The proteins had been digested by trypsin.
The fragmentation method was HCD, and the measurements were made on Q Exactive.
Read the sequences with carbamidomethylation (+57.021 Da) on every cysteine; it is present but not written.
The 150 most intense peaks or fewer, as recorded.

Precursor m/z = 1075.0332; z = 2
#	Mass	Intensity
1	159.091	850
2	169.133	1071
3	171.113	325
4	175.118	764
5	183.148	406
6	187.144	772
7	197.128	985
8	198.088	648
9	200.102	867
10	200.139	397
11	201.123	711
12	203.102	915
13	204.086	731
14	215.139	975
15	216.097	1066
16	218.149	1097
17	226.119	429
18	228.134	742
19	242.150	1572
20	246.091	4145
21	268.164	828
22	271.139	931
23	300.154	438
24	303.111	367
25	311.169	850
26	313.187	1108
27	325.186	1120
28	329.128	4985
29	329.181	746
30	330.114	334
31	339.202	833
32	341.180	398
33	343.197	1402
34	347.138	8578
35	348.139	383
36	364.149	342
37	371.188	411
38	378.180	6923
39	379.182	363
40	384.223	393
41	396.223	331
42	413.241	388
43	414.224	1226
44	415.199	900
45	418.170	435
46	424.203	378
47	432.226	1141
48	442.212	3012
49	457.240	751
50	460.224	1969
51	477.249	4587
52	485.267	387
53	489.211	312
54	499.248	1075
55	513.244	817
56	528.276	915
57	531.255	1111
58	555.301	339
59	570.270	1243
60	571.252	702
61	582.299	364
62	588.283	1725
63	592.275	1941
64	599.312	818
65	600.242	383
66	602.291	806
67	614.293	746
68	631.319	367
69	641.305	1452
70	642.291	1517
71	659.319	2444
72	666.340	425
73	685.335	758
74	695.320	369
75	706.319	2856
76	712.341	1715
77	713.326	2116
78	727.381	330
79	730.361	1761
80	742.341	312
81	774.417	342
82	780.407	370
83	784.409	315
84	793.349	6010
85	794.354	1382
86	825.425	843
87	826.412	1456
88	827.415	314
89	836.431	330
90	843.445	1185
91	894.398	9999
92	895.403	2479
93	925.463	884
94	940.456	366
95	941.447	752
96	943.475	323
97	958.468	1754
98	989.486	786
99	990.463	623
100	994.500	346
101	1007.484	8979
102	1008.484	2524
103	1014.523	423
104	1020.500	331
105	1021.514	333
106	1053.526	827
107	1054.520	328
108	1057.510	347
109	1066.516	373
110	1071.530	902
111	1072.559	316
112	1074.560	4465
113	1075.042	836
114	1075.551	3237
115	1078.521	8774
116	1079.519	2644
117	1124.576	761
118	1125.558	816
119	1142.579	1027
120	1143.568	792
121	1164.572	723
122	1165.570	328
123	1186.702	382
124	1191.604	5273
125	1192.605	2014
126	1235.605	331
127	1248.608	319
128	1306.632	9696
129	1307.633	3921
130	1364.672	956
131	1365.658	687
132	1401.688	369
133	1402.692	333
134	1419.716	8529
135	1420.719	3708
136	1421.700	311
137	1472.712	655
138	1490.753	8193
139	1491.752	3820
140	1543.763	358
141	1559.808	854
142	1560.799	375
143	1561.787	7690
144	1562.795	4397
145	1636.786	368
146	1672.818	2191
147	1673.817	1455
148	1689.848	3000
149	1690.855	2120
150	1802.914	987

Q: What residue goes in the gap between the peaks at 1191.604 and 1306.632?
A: A difference of 115.028 is observed; it matches aspartate (D), residue mass 115.027.

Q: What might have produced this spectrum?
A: MNTLQAALDLALTSNDVCAK
Reliability: 0.99
Other candidates: none in contention

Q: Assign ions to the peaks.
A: 187.144 -> int TL-CO | 197.128 -> int TL-H2O | 198.088 -> int NT-H2O | 200.102 -> int QA | 200.139 -> y2-H2O | 201.123 -> y2-NH3 | 215.139 -> int TL | 216.097 -> int NT | 218.149 -> y2 | 242.150 -> int LQ | 246.091 -> b2 | 271.139 -> int QAA | 300.154 -> int ALD | 311.169 -> int NTL-H2O | 313.187 -> int LQA | 325.186 -> int TLQ-H2O | 329.128 -> b3-H2O | 329.181 -> int NTL | 330.114 -> b3-NH3 | 343.197 -> int TLQ | 347.138 -> b3 | 348.139 -> b3 13C | 378.180 -> y3 | 379.182 -> y3 13C | 384.223 -> int LQAA | 413.241 -> int ALDL | 432.226 -> a4 | 442.212 -> b4-H2O | 457.240 -> int NTLQ | 460.224 -> b4 | 477.249 -> y4 | 531.255 -> y10-NH3(2+) | 570.270 -> b5-H2O | 571.252 -> b5-NH3 | 588.283 -> b5 | 592.275 -> y5 | 631.319 -> a6 | 641.305 -> b6-H2O | 642.291 -> b6-NH3 | 659.319 -> b6 | 706.319 -> y6 | 712.341 -> b7-H2O | 713.326 -> b7-NH3 | 730.361 -> b7 | 793.349 -> y7 | 794.354 -> y7 13C | 825.425 -> b8-H2O | 826.412 -> b8-NH3 | 827.415 -> b8-NH3 13C | 836.431 -> y16-H2O(2+) | 843.445 -> b8 | 894.398 -> y8 | 895.403 -> y8 13C | 940.456 -> b9-H2O | 941.447 -> b9-NH3 | 958.468 -> b9 | 990.463 -> y9-NH3 | 1007.484 -> y9 | 1008.484 -> y9 13C | 1066.516 -> p-NH3(2+) | 1075.042 -> p(2+) | 1078.521 -> y10 | 1079.519 -> y10 13C | 1124.576 -> b11-H2O | 1125.558 -> b11-NH3 | 1142.579 -> b11 | 1191.604 -> y11 | 1192.605 -> y11 13C | 1306.632 -> y12 | 1307.633 -> y12 13C | 1419.716 -> y13 | 1420.719 -> y13 13C | 1490.753 -> y14 | 1491.752 -> y14 13C | 1561.787 -> y15 | 1562.795 -> y15 13C | 1672.818 -> b16 | 1673.817 -> b16 13C | 1689.848 -> y16 | 1690.855 -> y16 13C

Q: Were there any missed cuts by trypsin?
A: Zero.

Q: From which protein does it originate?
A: Peptidase S1 domain-containing protein (PSYICH_LOCUS10365, A0A9P0D016), residues 165 to 184.

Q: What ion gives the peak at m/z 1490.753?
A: That's y14 at m/z 1490.753, in other words the last 14 residues (ALDLALTSNDVCAK), charge 1+.